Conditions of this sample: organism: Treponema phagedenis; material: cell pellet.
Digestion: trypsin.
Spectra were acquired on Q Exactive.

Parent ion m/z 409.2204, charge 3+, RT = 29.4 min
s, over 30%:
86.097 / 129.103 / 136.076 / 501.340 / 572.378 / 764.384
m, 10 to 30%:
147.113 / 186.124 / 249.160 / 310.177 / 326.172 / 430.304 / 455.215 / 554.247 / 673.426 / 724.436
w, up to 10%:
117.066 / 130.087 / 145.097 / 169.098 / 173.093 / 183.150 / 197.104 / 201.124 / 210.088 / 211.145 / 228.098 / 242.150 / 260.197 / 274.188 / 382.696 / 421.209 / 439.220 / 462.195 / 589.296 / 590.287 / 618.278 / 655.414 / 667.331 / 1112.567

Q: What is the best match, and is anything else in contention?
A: IYGKPIDEYK - 0.99

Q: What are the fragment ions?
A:
86.097: imm L/I
129.103: y1-H2O+
130.087: y1-NH3+
136.076: imm Y
147.113: y1+
183.150: internal PI-CO
186.124: internal GK
211.145: internal PI
249.160: a2+
310.177: y2+
326.172: internal PID
382.696: y6++
421.209: y3-H2O+
439.220: y3+
455.215: internal PIDE
554.247: y4+
618.278: internal PIDEY
667.331: y5+
764.384: y6+
1112.567: y9+
Probably mixed in: GSTAAGLLK, charge 2, m/z 409.24; its peaks: y2+ 260.197, y4+ 430.304, y5+ 501.340, y6+ 572.378, y7+ 673.426